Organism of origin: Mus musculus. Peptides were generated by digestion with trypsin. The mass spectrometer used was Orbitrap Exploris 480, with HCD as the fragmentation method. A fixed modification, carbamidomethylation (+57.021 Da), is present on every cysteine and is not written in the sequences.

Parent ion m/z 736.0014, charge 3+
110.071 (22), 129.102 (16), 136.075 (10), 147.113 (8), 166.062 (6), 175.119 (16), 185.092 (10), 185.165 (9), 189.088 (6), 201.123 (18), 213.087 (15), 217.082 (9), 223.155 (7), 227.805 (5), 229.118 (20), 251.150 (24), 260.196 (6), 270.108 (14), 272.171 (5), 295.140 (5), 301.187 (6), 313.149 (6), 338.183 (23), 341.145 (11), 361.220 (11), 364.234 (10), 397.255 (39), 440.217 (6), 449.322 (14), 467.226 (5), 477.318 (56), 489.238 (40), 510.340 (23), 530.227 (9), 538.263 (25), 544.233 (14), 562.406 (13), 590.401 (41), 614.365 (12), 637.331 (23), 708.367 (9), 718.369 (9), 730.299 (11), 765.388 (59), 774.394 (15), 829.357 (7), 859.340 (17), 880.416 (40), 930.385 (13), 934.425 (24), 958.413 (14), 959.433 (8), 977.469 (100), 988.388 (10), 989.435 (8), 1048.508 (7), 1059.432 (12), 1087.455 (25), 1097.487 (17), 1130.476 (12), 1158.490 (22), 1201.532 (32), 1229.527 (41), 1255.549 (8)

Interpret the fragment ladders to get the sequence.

From precursor m/z 736.0014 and charge 3+, the neutral mass comes to 2204.982 Da.

In the y series, reading runs from the C-terminus and begins at water plus a proton (19.018):
y1 175.119: +156.101 = R
y2 338.183: +163.064 = Y
y3 467.226: +129.043 = E
y4 538.263: +71.037 = A
y5 637.331: +99.068 = V
y6 708.367: +71.036 = A
y7 765.388: +57.021 = G
y8 880.416: +115.028 = D
y9 977.469: +97.053 = P
y10 1048.508: +71.039 = A
Beyond the last y ion, up to the whole peptide (MH+): 1157.48 = residues not identified by this step

The b series goes from the N-terminus, and its starting value is a proton (1.007):
b2 229.118: +228.111 = a gap (could be D + L/I, or E + V, or M + P, in either order)
b 958.413: +729.295 = residues not identified by this step
b 1087.455: +129.042 = E
b 1158.490: +71.035 = A
b 1229.527: +71.037 = A

What the steps support is <gap 228.111><gap 729.295>EAAPDGAVAEYR; they leave the rest open.

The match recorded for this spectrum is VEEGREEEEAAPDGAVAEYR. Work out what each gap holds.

228.111 = VE (calculated 228.111)
729.295 = EGREEE (calculated 729.293)
Peptide mass: 2204.982 Da (calculated).

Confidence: 99%
Interpreted peaks:
Y immonium: 136.08
y1: 175.12
PD-CO internal: 185.09
a2: 201.12
PD internal: 213.09
b2: 229.12
PDG internal: 270.11
y2: 338.18
APDG internal: 341.15
PDGAV internal: 440.22
y3: 467.23
y9²⁺: 489.24
y4: 538.26
b9²⁺: 544.23
y5: 637.33
y6: 708.37
y7: 765.39
y8: 880.42
b8: 958.41
y9: 977.47
y18²⁺: 989.44
y10: 1048.51
b9: 1087.46
b10: 1158.49
a11: 1201.53
b11: 1229.53
Likely interfering peptide: SEGTYCCGPVSVR [z=2] - b2 217.08, y3 361.22, y6 614.37, y7 774.39, y8 934.43, y9 1097.49, y11 1255.55